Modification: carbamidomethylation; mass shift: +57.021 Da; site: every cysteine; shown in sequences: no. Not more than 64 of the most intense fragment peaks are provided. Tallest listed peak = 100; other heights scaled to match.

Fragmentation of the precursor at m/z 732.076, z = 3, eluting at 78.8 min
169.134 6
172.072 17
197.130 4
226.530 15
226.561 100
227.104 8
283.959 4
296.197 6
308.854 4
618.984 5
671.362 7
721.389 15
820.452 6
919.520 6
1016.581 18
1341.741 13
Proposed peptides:
1. GNVGVAEILPEVPVVPADYKK (high)
Calculated mass: 2193.2045 Da; Matched intensity: 37%; Backbone bonds with an ion: 6 of 20; Species: Fervidobacterium gondwanense; Measured neutral mass: 2193.206 Da; Order taken from the database: G1-N2, V3-L9, P10-V12, P16-K21
Explained peaks: 172.072 b2 | 296.197 int(VPV) | 671.362 y12++ | 721.389 y6 | 820.452 y7 | 919.520 y8 | 1016.581 y9 | 1341.741 y12

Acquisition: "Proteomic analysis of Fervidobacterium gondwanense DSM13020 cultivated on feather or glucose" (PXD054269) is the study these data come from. The biological source of the sample is Fervidobacterium gondwanense DSM 13020. The sample: strain: DSM 13020; genome: CP126501. Digestion of the proteins employed trypsin. Source instrument: Orbitrap Exploris 480.